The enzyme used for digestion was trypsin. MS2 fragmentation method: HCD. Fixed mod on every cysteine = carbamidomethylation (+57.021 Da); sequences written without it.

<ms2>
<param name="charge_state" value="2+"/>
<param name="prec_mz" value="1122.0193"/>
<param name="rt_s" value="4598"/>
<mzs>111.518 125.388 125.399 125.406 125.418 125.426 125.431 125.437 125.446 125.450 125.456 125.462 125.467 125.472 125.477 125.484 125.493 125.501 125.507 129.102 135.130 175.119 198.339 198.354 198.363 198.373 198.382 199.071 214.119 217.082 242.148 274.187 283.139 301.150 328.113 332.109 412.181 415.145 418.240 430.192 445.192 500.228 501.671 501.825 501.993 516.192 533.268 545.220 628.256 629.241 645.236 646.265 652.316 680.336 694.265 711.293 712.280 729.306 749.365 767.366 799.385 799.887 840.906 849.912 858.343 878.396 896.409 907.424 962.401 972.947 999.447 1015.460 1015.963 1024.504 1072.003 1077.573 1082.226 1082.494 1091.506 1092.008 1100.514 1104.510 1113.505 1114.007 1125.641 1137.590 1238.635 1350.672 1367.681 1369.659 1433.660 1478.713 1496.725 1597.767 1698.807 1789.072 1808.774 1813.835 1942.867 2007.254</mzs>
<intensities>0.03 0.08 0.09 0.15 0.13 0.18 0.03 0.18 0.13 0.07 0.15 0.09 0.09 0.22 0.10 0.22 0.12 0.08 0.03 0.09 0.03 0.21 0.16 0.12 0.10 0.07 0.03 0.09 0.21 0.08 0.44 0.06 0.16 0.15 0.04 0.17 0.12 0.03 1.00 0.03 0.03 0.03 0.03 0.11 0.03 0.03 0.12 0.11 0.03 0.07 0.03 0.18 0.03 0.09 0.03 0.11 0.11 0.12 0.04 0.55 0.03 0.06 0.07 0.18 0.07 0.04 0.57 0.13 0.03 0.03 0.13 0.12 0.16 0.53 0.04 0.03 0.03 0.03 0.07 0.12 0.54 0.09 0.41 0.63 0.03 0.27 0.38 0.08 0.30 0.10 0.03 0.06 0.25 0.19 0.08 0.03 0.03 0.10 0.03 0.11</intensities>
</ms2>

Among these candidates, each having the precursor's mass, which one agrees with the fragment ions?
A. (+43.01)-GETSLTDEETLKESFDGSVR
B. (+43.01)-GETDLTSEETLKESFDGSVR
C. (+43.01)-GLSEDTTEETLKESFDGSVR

(C)
Matched b and y ions stand at 13 for A, 13 for B and 26 for C.

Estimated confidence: 99%
Assignments: y1 = 175.119; int(SE-H2O) = 199.071; b2 = 214.119; int(SE) = 217.082; y2 = 274.187; b3-H2O = 283.139; b3 = 301.150; int(SED) = 332.109; b4-H2O = 412.181; y4 = 418.240; b4 = 430.192; int(LSED) = 445.192; y5 = 533.268; b5 = 545.220; b6-H2O = 628.256; b6 = 646.265; y6 = 680.336; b7-H2O = 729.306; y7 = 767.366; y14 2+ = 799.385; y15-H2O 2+ = 840.906; y15 2+ = 849.912; b8-H2O = 858.343; y8-H2O = 878.396; y8 = 896.409; y16 2+ = 907.424; y18 2+ = 1015.460; y18 2+ isotope = 1015.963; y9 = 1024.504; y19 2+ = 1072.003; precursor-NH3 2+ = 1113.505; precursor-NH3 2+ isotope = 1114.007; y10 = 1137.590; y11 = 1238.635; y12 = 1367.681; y13-H2O = 1478.713; y13 = 1496.725; y14 = 1597.767; y15 = 1698.807; b16-NH3 = 1808.774; y16 = 1813.835; y17 = 1942.867